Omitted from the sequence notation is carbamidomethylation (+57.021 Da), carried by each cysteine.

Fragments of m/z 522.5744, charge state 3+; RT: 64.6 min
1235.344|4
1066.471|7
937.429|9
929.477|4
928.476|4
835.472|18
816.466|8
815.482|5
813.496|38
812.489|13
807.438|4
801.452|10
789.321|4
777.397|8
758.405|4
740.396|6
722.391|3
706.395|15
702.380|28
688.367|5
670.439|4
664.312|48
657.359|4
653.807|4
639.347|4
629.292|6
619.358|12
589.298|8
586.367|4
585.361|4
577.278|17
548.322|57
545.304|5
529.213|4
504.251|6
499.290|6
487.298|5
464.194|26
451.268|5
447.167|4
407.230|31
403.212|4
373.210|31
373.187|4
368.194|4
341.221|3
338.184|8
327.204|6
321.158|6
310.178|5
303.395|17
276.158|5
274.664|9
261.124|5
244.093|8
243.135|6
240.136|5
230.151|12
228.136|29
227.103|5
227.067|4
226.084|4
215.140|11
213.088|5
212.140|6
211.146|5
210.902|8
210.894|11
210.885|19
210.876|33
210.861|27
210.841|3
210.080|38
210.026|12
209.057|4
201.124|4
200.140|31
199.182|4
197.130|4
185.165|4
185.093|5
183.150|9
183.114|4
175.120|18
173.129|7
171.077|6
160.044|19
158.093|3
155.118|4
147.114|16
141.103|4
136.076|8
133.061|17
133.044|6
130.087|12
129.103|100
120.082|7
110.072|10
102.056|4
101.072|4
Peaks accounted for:
* 175.12 = y1
* 464.19 = y3
* 577.28 = y4
* 664.31 = y5
* 777.40 = y6
* 937.43 = y7
* 1066.47 = y8
* 244.09 = b2
* 629.29 = b5
* 789.32 = b6
* 158.09 = y1-NH3
* 447.17 = y3-NH3
* 226.08 = b2-H2O
* 227.07 = b2-NH3
* 101.07 = imm(Q)
* 102.06 = imm(E)
* 133.04 = imm(C(cam))
Top hit: DQQKECLSICER, probability 0.90
Mods: only the fixed ones
Error: +2.5 ppm
Share of listed intensity explained: 16%
Bond coverage: 8 of 11
Protein match: Large ribosomal subunit protein bL21m (mRpL21, Q9VVX4)
Location: 54-65
Protein's organism: Drosophila melanogaster
Precursor neutral mass: 1564.701 Da
Residues the ladder does not order: D1-Q2, Q3-K4, C10-E11

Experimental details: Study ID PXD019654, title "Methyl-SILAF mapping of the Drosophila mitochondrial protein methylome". Taxonomy: Drosophila melanogaster. The sample was digested using trypsin. For these spectra the fragmentation method was HCD.